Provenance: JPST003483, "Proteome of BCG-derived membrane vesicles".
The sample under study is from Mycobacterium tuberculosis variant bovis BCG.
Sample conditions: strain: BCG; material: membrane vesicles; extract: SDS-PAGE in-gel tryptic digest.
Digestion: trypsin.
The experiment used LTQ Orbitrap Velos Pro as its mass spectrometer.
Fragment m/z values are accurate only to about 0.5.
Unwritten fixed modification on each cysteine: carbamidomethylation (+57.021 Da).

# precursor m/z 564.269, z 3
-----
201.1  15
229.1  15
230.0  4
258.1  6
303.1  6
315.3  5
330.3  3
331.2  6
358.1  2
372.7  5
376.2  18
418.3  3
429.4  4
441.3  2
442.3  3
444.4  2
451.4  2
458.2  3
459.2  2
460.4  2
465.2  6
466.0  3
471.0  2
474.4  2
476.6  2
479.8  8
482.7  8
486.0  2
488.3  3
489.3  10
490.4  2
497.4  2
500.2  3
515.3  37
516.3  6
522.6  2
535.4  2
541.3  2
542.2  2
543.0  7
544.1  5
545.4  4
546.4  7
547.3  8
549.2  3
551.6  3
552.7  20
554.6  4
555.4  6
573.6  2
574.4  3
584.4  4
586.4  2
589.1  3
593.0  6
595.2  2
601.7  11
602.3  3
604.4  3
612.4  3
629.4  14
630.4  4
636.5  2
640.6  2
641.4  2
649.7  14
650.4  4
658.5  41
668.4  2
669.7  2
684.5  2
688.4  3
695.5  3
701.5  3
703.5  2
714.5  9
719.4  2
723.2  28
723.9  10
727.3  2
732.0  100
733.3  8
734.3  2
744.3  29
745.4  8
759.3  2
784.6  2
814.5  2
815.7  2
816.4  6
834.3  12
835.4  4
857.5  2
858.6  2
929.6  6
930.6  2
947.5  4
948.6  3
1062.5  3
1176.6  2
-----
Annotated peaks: 732.0 y12++; 658.5 y11++; 515.3 y4+; 744.3 y6+; 376.2 b3+; 201.1 a2+; 229.1 b2+; 629.4 y5+; 834.3 b7+; 601.7 y10++; 489.3 b4+; 479.8 y8++; 745.4 y6+ isotope; 303.1 y2+; 516.3 y4+ isotope; 816.4 b7-H2O+; 429.4 y7++; 630.4 y5+ isotope; 835.4 b7+ isotope; 947.5 b8+; 1062.5 b9+; 948.6 b8+ isotope; 604.4 b5+; 1176.6 b10+; 490.4 b4+ isotope
Candidates, best first:
1. DLFIDETIDNPDQR	almost certain, 99%
PTMs: none | Chemical formula: C72H111N19O28 | Bond coverage: 10 of 13 | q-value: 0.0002 | Source protein: Hydrophilic compounds import ATP-binding/permease protein BacA (bacA, P9WQI9) | Protein positions: 174-187 | Taxon: Mycobacterium tuberculosis